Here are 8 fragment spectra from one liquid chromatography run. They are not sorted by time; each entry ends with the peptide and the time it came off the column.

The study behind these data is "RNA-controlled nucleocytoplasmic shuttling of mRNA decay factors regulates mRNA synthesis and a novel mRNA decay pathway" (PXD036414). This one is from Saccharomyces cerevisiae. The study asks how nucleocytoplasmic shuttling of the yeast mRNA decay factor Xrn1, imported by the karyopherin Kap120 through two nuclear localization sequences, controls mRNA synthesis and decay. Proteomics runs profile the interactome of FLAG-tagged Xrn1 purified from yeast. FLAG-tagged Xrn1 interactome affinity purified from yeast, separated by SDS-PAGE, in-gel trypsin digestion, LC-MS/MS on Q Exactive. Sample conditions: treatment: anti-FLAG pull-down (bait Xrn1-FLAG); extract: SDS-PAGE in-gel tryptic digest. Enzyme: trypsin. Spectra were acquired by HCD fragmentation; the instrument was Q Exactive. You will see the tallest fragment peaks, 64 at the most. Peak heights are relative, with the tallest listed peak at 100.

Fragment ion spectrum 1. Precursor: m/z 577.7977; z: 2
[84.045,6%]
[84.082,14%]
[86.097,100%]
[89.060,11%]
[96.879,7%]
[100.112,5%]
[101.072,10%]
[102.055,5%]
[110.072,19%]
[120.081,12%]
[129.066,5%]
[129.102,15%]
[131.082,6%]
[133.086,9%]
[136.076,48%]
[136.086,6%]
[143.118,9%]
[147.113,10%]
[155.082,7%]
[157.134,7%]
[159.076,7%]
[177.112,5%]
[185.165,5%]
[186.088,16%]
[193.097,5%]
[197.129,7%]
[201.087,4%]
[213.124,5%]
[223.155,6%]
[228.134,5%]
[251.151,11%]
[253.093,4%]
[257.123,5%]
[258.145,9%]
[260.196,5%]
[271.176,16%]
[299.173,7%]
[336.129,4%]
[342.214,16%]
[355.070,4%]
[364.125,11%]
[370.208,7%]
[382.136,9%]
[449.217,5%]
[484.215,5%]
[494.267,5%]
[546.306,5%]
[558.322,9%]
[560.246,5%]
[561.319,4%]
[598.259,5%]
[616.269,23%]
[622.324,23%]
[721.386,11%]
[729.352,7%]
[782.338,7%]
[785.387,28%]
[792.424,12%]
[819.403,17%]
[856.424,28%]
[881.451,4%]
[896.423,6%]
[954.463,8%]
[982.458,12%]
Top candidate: GAGLAYGASM[+15.9949]LK [0.99]
Assignments: immonium K-NH3 at 84.082, immonium L/I at 86.097, a2 at 101.072, b2 at 129.066, y1-H2O at 129.102, internal AS-CO at 131.082, immonium Y at 136.076, y1 at 147.113, internal AS at 159.076, b3 at 186.088, y2 at 260.196, a4 at 271.176, b4 at 299.173, a5 at 342.214, b5 at 370.208, y4 at 494.267, y6-CH4SO at 558.322, y6 at 622.324, y7-CH4SO at 721.386, y7 at 785.387, y8-CH4SO at 792.424, y8 at 856.424
tR = 73.2 min

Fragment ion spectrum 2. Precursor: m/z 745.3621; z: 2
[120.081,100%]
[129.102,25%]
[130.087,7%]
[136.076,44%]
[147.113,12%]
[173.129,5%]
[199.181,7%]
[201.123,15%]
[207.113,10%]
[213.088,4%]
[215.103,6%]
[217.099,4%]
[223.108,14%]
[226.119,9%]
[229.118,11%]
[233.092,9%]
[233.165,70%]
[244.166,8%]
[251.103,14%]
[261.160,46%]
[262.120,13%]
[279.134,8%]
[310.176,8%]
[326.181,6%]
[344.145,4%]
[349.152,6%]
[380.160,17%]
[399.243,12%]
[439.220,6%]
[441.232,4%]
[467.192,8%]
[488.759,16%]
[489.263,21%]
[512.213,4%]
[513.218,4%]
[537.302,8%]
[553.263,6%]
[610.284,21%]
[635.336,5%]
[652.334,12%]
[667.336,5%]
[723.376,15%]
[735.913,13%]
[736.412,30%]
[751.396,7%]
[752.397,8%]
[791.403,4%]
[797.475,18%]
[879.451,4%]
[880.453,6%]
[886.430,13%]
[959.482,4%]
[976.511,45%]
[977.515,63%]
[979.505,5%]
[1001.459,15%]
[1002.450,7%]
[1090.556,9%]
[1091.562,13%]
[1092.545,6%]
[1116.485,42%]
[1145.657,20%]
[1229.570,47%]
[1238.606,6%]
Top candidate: FLIDDYLGNYEK [0.99]
Assignments: immonium F at 120.081, y1-H2O at 129.102, y1-NH3 at 130.087, immonium Y at 136.076, y1 at 147.113, internal ID-CO at 201.123, internal ID at 229.118, a2 at 233.165, b2 at 261.160, internal IDD at 344.145, y3 at 439.220, y4 at 553.263, y5 at 610.284, b7 at 880.453, y7 at 886.430, y8 at 1001.459, y9 at 1116.485, y10 at 1229.570
tR = 101.1 min

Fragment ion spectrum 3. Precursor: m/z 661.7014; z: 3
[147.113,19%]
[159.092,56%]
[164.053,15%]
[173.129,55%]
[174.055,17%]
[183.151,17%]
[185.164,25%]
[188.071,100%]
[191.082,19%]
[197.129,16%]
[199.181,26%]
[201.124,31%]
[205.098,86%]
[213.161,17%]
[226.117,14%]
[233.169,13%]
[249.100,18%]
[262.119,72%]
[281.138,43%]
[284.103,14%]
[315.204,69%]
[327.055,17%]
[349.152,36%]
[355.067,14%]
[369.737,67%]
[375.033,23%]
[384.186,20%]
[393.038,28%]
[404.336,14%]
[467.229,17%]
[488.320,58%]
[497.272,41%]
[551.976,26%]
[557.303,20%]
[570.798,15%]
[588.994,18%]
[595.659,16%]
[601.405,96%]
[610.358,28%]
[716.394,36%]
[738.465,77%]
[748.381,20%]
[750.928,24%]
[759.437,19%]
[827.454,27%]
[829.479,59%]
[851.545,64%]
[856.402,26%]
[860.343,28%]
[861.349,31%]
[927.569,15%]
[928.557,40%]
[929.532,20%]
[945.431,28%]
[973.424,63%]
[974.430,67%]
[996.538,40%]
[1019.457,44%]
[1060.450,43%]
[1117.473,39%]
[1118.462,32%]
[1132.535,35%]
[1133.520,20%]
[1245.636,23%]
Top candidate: SLEHQNFYLLHLSLLR [0.99]
Assignments: a2 at 173.129, b2 at 201.124, y6(2+) at 369.737, b4 at 467.229, y4 at 488.320, y13(3+) at 551.976, y5 at 601.405, y6 at 738.465, b12(2+) at 748.381, y13(2+) at 827.454, y7 at 851.545, b7 at 856.402, b8 at 1019.457, b9 at 1132.535, b10 at 1245.636
tR = 104.4 min

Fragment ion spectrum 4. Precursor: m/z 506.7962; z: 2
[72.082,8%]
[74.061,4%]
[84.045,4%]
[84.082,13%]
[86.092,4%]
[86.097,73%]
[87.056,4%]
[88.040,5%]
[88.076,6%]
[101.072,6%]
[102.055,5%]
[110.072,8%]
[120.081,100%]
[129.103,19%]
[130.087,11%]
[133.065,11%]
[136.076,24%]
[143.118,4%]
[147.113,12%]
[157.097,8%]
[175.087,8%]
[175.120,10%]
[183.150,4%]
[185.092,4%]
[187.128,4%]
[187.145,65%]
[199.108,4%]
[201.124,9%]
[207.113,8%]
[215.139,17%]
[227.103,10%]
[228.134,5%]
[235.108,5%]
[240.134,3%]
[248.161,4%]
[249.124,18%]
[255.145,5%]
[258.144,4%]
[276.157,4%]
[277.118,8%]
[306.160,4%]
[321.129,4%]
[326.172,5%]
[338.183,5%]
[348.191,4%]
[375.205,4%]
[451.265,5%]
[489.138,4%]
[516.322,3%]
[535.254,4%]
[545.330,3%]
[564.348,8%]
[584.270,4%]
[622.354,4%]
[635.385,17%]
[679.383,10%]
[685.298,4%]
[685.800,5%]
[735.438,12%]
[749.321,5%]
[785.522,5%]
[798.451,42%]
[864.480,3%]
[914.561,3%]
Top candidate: TLYALLYR [0.99]
Assignments: a1 at 74.061, immonium L/I at 86.097, immonium Y at 136.076, y1 at 175.120, a2 at 187.145, b2 at 215.139, y2 at 338.183, internal LYA at 348.191, y3 at 451.265, y4 at 564.348, y5 at 635.385, y6 at 798.451
tR = 96.6 min

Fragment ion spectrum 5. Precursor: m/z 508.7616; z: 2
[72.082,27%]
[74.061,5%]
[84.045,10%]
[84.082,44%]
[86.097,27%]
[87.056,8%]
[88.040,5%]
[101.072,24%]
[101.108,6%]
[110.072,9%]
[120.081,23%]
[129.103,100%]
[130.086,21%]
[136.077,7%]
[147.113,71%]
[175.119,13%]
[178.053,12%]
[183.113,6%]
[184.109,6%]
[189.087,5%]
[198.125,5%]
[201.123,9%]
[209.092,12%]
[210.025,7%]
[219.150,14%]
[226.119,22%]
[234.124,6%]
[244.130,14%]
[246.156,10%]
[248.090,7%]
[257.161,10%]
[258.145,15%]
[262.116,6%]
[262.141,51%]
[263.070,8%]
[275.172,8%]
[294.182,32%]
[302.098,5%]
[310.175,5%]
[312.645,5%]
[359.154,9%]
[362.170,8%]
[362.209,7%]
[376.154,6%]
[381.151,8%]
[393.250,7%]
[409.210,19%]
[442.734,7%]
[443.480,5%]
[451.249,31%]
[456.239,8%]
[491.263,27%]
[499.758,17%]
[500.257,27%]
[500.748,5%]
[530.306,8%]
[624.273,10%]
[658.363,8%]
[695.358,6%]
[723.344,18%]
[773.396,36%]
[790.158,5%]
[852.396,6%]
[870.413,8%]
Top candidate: DKDQHVFK [0.99]
Assignments: immonium V at 72.082, immonium Q-NH3 at 84.045, immonium K-NH3 at 84.082, a1 at 88.040, immonium Q at 101.072, immonium K at 101.108, immonium H at 110.072, immonium F at 120.081, y1-H2O at 129.103, y1-NH3 at 130.086, y1 at 147.113, b2-H2O at 226.119, b2 at 244.130, y2 at 294.182, b5(2+) at 312.645, b3 at 359.154, b6(2+) at 362.170, internal DQH at 381.151, y3 at 393.250, y7-NH3(2+) at 442.734, y7(2+) at 451.249, precursor-H2O(2+) at 499.758, y4 at 530.306, b5 at 624.273, y5 at 658.363, b6 at 723.344, y6 at 773.396, b7-H2O at 852.396, b7 at 870.413
tR = 45.6 min

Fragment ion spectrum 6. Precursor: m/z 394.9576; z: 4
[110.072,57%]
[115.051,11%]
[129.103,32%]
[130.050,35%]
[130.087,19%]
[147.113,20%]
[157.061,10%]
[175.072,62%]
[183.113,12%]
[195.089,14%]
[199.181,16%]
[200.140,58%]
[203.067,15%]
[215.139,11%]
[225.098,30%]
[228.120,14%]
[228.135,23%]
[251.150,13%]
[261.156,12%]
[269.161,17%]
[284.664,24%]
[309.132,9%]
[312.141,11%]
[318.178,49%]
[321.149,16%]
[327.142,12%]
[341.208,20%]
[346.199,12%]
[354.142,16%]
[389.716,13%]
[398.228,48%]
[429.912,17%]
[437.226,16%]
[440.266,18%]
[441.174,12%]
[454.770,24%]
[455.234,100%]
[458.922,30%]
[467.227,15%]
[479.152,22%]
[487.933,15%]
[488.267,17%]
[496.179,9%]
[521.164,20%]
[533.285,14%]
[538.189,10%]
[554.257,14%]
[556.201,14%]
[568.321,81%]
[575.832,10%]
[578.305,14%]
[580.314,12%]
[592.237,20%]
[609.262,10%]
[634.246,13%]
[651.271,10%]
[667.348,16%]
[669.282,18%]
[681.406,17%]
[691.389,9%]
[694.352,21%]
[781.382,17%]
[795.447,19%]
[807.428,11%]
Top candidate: DSSHELLNILHGNK [0.99]
Assignments: immonium H at 110.072, y1-H2O at 129.103, y1-NH3 at 130.087, y1 at 147.113, a2 at 175.072, internal HG at 195.089, internal LN-CO at 200.140, b2 at 203.067, internal SH at 225.098, y4(2+) at 228.120, internal LN at 228.135, internal LH at 251.150, y2 at 261.156, y5(2+) at 284.664, internal HGN at 309.132, y3 at 318.178, y6(2+) at 341.208, internal SHE at 354.142, y7-NH3(2+) at 389.716, y7(2+) at 398.228, y11(3+) at 429.912, y4-H2O at 437.226, internal SSHE at 441.174, y8(2+) at 454.770, y4 at 455.234, y12(3+) at 458.922, internal SHEL at 467.227, y13(3+) at 487.933, y13(3+) 13C at 488.267, b5-H2O at 538.189, b5 at 556.201, y5 at 568.321, y10(2+) at 575.832, b6-H2O at 651.271, b6 at 669.282, y6 at 681.406, y7 at 795.447
tR = 89.9 min

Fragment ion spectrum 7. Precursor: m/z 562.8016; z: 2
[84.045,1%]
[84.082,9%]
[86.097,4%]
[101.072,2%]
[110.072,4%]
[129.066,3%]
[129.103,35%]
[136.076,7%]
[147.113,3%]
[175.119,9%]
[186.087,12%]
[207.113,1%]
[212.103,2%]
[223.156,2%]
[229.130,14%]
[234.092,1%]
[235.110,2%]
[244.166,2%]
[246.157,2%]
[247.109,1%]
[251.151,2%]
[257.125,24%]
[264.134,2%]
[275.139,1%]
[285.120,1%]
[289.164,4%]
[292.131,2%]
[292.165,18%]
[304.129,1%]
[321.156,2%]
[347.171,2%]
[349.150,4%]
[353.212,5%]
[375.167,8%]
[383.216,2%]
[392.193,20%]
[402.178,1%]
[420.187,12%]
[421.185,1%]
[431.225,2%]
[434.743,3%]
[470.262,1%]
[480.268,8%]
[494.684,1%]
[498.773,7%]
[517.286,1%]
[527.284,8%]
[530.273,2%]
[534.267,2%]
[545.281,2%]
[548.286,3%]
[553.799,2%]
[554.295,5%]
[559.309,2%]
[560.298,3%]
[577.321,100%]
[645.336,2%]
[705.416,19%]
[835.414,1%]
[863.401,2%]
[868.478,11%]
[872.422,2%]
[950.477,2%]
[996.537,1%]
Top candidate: AGGAYKPPHAR [0.99]
Assignments: immonium K-NH3 at 84.082, a2 at 101.072, immonium H at 110.072, b2 at 129.066, immonium Y at 136.076, y1 at 175.119, b3 at 186.087, internal AY-CO at 207.113, y2-NH3 at 229.130, internal AY at 235.110, y2 at 246.157, b4 at 257.125, y5(2+) at 289.164, internal GAY at 292.131, internal YK at 292.165, internal GGAY at 349.150, y6(2+) at 353.212, y3 at 383.216, a5 at 392.193, b5-H2O at 402.178, b5 at 420.187, b9-H2O(2+) at 431.225, y7(2+) at 434.743, y8(2+) at 470.262, y4 at 480.268, y9(2+) at 498.773, y10(2+) at 527.284, b6-H2O at 530.273, b6 at 548.286, precursor-H2O(2+) at 553.799, precursor-NH3(2+) at 554.295, y5-NH3 at 560.298, y5 at 577.321, b7 at 645.336, y6 at 705.416, y7 at 868.478, b10 at 950.477, y9 at 996.537
tR = 45.1 min

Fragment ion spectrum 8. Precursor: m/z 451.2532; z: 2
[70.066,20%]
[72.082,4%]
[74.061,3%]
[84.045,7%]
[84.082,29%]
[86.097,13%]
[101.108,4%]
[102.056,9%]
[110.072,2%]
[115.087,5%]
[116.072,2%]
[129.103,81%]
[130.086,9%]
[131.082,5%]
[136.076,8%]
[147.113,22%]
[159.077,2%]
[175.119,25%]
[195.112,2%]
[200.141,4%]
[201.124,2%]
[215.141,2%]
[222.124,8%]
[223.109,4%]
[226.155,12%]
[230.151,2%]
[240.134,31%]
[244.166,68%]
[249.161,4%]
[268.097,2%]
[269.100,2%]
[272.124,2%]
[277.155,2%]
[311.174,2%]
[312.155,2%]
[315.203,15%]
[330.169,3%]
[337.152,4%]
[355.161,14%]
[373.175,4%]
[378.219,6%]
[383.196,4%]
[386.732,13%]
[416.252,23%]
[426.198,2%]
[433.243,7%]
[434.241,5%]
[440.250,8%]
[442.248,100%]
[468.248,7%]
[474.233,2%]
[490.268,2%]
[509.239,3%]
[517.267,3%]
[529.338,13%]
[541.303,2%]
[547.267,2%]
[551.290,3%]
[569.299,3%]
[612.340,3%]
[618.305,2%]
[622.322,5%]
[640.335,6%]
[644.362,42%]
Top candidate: EKDITAPK [0.99]
Assignments: immonium P at 70.066, immonium T at 74.061, immonium E-H2O at 84.045, immonium K-NH3 at 84.082, immonium L/I at 86.097, immonium K at 101.108, a1 at 102.056, y1-H2O at 129.103, y1-NH3 at 130.086, y1 at 147.113, internal IT at 215.141, y2-H2O at 226.155, a2 at 230.151, b2-H2O at 240.134, y2 at 244.166, internal DIT-H2O at 312.155, y3 at 315.203, internal DIT at 330.169, b3-H2O at 355.161, b3 at 373.175, y7-NH3(2+) at 378.219, y7(2+) at 386.732, y4 at 416.252, precursor-H2O(2+) at 442.248, b4-H2O at 468.248, y5 at 529.338, b5-H2O at 569.299, b6-H2O at 640.335, y6 at 644.362
tR = 45.3 min